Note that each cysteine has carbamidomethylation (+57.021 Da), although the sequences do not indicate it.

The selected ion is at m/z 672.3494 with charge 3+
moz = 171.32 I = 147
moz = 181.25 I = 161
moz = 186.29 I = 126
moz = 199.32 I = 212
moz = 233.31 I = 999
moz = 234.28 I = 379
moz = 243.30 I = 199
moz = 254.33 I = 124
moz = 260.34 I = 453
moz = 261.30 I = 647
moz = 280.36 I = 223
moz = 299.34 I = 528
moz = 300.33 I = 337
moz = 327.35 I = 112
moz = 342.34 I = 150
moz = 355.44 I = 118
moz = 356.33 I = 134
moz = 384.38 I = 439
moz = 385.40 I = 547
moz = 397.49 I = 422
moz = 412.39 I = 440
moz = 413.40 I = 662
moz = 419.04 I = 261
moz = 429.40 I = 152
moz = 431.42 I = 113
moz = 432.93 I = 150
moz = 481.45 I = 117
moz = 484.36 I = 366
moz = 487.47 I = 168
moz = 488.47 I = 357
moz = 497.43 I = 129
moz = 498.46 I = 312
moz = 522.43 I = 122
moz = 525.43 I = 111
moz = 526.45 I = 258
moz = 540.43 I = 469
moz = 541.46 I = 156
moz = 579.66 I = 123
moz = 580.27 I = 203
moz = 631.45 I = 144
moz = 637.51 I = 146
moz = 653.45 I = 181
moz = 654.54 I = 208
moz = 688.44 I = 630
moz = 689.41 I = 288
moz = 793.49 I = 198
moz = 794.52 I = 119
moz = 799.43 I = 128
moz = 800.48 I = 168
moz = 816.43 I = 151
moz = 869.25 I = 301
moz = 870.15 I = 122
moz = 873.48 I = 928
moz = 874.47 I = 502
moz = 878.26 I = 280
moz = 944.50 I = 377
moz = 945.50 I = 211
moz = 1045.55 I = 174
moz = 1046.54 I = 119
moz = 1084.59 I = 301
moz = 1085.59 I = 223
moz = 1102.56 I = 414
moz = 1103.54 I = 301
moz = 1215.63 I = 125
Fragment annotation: 234.28 y2 | 397.49 y3 | 199.32 y3(2+) | 484.36 y4 | 631.45 y5 | 688.44 y6 | 816.43 y7 | 873.48 y8 | 944.50 y9 | 1045.55 y10 | 1102.56 y11 | 1215.63 y12 | 878.26 y18(2+) | 261.30 b2 | 800.48 b8 | 799.43 y7-17 | 243.30 b2-18 | 540.43 b5-18 | 654.54 b7-18 | 233.31 a2 | 541.46 b5-18 M+1 | 689.41 y6 M+1 | 874.47 y8 M+1 | 945.50 y9 M+1 | 1046.54 y10 M+1 | 1103.54 y11 M+1
Best candidate: FLPTVGGQLGTAGQGFSYSK (confident, 99%)
Mods: none; Theoretical neutral mass: 2014.0160 Da; Precursor error: +5.1 ppm; Cleavages seen: 12 of 19; From protein: Myozenin-1 (MYOZ1, Q9NP98); Protein positions: 90-109; Neutral mass: 2014.026 Da; Order not shown by the fragments: F1-L2, P3-Q8, S19-K20

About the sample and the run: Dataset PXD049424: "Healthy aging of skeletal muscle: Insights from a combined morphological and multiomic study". The sample was taken from Homo sapiens. Proteolysis: trypsin. Fragmentation was carried out by HCD, with Orbitrap Fusion Lumos as the instrument. Fragment m/z values are accurate only to about 0.5.